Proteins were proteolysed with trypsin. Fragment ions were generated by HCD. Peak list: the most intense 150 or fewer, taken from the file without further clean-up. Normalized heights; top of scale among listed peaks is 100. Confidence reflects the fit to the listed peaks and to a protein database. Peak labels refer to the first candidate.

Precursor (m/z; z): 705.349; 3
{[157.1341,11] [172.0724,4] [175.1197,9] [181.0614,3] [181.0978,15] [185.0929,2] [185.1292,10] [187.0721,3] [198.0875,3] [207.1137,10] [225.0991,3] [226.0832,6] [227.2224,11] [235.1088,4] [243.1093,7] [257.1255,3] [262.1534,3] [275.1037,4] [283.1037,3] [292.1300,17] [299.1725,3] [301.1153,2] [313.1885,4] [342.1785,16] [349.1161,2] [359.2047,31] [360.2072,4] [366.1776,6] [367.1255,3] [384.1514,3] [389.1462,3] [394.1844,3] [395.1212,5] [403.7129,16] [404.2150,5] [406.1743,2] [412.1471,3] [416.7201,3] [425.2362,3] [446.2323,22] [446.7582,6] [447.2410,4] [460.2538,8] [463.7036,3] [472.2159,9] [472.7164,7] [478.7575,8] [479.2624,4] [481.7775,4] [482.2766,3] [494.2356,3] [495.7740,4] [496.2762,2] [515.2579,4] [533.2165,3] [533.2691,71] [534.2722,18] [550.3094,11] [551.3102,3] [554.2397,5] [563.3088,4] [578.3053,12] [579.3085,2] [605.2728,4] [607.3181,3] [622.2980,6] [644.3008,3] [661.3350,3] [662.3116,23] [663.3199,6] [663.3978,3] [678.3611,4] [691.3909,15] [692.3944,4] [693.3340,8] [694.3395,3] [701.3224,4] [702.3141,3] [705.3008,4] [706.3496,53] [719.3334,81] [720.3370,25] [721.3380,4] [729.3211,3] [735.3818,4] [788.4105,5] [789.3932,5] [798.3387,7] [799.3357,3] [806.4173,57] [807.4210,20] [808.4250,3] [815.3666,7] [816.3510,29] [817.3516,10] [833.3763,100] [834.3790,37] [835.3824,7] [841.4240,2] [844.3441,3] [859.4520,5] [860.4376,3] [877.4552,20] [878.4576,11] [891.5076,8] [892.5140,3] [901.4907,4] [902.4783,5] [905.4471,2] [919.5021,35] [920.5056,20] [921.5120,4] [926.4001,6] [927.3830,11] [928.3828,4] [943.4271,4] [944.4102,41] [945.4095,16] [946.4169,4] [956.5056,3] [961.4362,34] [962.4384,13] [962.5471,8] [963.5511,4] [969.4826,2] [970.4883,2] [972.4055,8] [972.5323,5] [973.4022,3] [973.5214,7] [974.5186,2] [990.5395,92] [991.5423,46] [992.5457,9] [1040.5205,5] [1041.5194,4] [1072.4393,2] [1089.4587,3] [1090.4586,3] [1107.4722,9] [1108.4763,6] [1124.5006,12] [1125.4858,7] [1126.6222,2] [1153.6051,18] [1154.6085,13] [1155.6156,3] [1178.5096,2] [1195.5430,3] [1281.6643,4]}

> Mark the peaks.
y1 = 175.1197, y2 = 262.1534, y3 = 359.2047, y4 = 446.2323, y5 = 533.2691, y6 = 662.3116, y7 = 719.3334, y8 = 833.3763, y9 = 961.4362, y10 = 1124.5006, y11 = 1195.5430, b2 = 185.1292, b3 = 313.1885, b5 = 578.3053, b6 = 691.3909, b7 = 806.4173, b7^2 = 403.7129, b8 = 919.5021, b8^2 = 460.2538, b9 = 990.5395, b9^2 = 495.7740, b10 = 1153.6051, b11 = 1281.6643, y3-NH3 = 342.1785, y5-H2O = 515.2579, y6-H2O = 644.3008, y7-H2O = 701.3224, y7-NH3 = 702.3141, y8-H2O = 815.3666, y8-NH3 = 816.3510, y9-H2O = 943.4271, y9-NH3 = 944.4102, y9-H2O^2 = 472.2159, y10-NH3 = 1107.4722, y10-NH3^2 = 554.2397, y11-NH3 = 1178.5096, b7-H2O = 788.4105, b7-NH3 = 789.3932, b8-H2O = 901.4907, b8-NH3 = 902.4783, b9-H2O = 972.5323, b9-NH3 = 973.5214, a2 = 157.1341, a5 = 550.3094, a6 = 663.3978, a8 = 891.5076, a9 = 962.5471, int. NG = 172.0724, int. SP = 185.0929, int. GE = 187.0721, int. AY-CO = 207.1137, int. AY = 235.1088, int. QN = 243.1093, int. QQ = 257.1255, int. NGE-H2O = 283.1037, int. YQ = 292.1300, int. NGE = 301.1153, int. HLD = 366.1776, int. QQH = 394.1844, int. YQN = 406.1743, int. HLDL = 479.2624, int. QHLD = 494.2356, y3+i = 360.2072, b7^2+i = 404.2150, y9-H2O^2+i = 472.7164, b9^2+i = 496.2762, y5+i = 534.2722, a5+i = 551.3102, b5+i = 579.3085, y6+i = 663.3199, b6+i = 692.3944, y7+i = 720.3370, y7+2i = 721.3380, b7+i = 807.4210, b7+2i = 808.4250, y8-NH3+i = 817.3516, y8+i = 834.3790, y8+2i = 835.3824, a8+i = 892.5140, b8+i = 920.5056, b8+2i = 921.5120, y9-NH3+i = 945.4095, y9-NH3+2i = 946.4169, y9+i = 962.4384, a9+i = 963.5511, b9-NH3+i = 974.5186, b9+i = 991.5423, b9+2i = 992.5457, y10-NH3+i = 1108.4763, b10+i = 1154.6085, b10+2i = 1155.6156

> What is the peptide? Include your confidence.
- LAQQHLDLAYQNGESSPSR	99%

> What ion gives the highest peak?
Identity of m/z 833.3763: y8 - the last 8 residues (NGESSPSR), charge 1+.

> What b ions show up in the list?
b2, b3, b5, b6, b7, b8, b9, b10 and b11.